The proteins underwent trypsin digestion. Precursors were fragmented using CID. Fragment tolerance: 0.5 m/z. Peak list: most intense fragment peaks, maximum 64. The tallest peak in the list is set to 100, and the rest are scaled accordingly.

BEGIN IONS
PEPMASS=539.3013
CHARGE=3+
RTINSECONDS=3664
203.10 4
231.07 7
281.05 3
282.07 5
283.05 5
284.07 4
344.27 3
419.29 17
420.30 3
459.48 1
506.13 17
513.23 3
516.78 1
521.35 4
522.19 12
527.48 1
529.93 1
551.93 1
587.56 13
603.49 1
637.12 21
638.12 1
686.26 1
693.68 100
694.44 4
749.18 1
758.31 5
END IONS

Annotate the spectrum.
203.10 = a2, 231.07 = b2, 587.56 = y12++, 637.12 = y13++, 693.68 = y14++, 758.31 = y15++

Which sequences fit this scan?
TELVAAIAEDAGLSKK (99%)

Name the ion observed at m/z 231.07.
m/z 231.07 represents b2, namely the first 2 residues (TE), charge 1+.

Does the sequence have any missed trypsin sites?
1 missed, following K15.

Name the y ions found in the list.
y12, y13, y14 and y15.

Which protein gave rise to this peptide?
DNA-binding protein HU-beta (SAMN02745229_02834, A0A1M5ZYJ4, Butyrivibrio fibrisolvens), residues 4 to 19.